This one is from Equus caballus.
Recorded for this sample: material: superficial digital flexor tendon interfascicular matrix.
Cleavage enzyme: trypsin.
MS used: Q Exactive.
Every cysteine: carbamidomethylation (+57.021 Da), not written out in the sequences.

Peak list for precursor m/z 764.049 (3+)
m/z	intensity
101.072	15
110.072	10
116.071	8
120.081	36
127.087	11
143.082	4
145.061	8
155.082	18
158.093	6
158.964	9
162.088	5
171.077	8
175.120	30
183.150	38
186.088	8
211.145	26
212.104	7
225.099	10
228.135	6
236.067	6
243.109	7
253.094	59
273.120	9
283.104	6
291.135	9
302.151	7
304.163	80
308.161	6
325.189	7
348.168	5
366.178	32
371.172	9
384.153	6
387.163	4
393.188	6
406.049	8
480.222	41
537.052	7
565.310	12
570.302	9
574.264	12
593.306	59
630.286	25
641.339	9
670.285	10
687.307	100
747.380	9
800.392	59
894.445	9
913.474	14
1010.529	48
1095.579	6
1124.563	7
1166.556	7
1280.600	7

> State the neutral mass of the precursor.
It is 2289.125 Da, since (m/z − 1.00728) × 3 gives that value.

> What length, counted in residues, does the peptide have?
Residues: 21.

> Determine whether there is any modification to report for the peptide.
No, none to report.

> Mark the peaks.
* 175.120 = y1 +R
* 304.163 = y2 +E
* 630.286 = y5 +PND
* 687.307 = y6 +G
* 800.392 = y7 +I
* 913.474 = y8 +L
* 1010.529 = y9 +P
* 1124.563 = y10 +N
* 253.094 = b2 +DH
* 366.178 = b3 +I
* 480.222 = b4 +N
* 593.306 = b5 +L
* 747.380 = b7 +PG
* 894.445 = b8 +F
* 1166.556 = b11 +SGQ
* 1280.600 = b12 +N
* 158.093 = y1-NH3
* 670.285 = y6-NH3
* 348.168 = b3-H2O
* 225.099 = a2
* 565.310 = a5
* 127.087 = internal PG-CO
* 145.061 = internal SG
* 155.082 = internal PG
* 183.150 = internal LP-CO
* 186.088 = internal GQ
* 211.145 = internal LP
* 212.104 = internal NP
* 228.135 = internal IN
* 243.109 = internal QN
* 273.120 = internal SGQ
* 302.151 = internal PGF
* 325.189 = internal NLP
* 384.153 = internal GPND
* 387.163 = internal SGQN
* 574.264 = internal PGFSGQ
* 101.072 = immonium Q
* 110.072 = immonium H
* 120.081 = immonium F

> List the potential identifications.
DHINLPGFSGQNPLIGPNDER
Estimated probability: 0.99